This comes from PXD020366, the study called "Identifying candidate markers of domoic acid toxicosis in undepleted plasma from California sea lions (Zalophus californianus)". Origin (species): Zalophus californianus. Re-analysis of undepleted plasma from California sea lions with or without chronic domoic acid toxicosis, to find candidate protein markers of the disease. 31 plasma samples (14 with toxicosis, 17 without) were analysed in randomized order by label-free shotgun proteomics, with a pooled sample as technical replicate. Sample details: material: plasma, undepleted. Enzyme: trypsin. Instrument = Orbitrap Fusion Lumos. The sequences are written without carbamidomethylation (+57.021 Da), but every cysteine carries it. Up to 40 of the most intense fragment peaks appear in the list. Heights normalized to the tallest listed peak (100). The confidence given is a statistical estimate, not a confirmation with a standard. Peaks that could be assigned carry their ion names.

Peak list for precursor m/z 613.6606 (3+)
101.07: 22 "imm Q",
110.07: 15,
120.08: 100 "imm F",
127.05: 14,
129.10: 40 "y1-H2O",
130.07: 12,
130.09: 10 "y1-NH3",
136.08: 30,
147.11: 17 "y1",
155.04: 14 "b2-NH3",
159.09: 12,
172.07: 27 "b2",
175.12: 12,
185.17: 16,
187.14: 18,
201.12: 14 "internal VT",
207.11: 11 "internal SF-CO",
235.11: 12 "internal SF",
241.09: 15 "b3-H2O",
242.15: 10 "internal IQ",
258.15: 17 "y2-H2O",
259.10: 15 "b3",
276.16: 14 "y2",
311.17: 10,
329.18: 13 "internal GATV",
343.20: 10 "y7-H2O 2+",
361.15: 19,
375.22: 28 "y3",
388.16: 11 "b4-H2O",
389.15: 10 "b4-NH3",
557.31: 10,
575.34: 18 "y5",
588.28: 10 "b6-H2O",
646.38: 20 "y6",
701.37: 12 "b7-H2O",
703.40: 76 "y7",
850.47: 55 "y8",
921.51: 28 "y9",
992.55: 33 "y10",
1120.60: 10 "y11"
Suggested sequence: GNSFVTIQAAFGATVVEK (prob. 0.99)
Mass error: +1.4 ppm | Matched intensity: 80% | Backbone bonds with an ion: 12 of 17 | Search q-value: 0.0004 | From protein: Complement C3 (C3, A0A6J2C6Z1) | Residues whose order the peaks leave open: G1-N2, F4-I7, T14-V15